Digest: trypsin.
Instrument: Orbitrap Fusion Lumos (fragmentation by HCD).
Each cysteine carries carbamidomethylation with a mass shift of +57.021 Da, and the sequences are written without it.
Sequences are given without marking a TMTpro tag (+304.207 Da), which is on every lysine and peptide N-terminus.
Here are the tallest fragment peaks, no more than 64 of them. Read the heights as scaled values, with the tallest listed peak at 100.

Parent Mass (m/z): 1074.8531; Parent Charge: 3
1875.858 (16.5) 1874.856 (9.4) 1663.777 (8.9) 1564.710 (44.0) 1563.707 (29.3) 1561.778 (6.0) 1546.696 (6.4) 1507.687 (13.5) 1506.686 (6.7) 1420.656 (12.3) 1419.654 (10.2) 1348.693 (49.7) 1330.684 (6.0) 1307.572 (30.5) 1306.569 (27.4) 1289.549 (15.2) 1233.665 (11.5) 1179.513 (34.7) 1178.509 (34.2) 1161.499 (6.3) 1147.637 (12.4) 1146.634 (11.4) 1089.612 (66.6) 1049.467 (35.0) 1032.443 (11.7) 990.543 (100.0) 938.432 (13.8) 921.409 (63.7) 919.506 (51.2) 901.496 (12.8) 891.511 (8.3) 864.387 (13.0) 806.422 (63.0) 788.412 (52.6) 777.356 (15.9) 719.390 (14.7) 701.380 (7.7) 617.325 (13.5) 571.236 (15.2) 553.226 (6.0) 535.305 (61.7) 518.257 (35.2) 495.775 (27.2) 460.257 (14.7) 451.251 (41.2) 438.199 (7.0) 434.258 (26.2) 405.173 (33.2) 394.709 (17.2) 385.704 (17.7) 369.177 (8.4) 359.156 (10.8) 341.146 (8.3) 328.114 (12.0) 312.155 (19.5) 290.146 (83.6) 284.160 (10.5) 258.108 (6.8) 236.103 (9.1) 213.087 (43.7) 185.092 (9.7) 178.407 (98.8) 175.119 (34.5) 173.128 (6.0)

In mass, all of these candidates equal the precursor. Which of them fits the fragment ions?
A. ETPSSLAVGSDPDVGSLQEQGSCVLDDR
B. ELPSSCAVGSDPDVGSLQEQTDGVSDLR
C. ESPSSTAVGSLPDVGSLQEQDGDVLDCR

A, namely ETPSSLAVGSDPDVGSLQEQGSCVLDDR.

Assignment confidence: near certain
Interpreted peaks: 175.119 [y1] | 185.092 [int(PS)] | 213.087 [int(DP)] | 258.108 [int(QE)] | 290.146 [y2] | 312.155 [int(PDV)] | 328.114 [int(DPD)] | 359.156 [int(VGSD)] | 369.177 [int(PDVG)] | 405.173 [y3] | 434.258 [b1] | 518.257 [y4] | 535.305 [b2] | 617.325 [y5] | 701.380 [b4-H2O] | 719.390 [b4] | 777.356 [y6] | 788.412 [b5-H2O] | 806.422 [b5] | 864.387 [y7] | 891.511 [a6] | 901.496 [b6-H2O] | 919.506 [b6] | 921.409 [y8] | 990.543 [b7] | 1032.443 [y9-NH3] | 1049.467 [y9] | 1089.612 [b8] | 1146.634 [b9] | 1147.637 [b9 M+1] | 1178.509 [y10] | 1179.513 [y10 M+1] | 1233.665 [b10] | 1289.549 [y11-NH3] | 1306.569 [y11] | 1307.572 [y11 M+1] | 1330.684 [b11-H2O] | 1348.693 [b11] | 1419.654 [y12] | 1420.656 [y12 M+1] | 1506.686 [y13] | 1563.707 [y14] | 1564.710 [y14 M+1] | 1874.856 [y17] | 1875.858 [y17 M+1]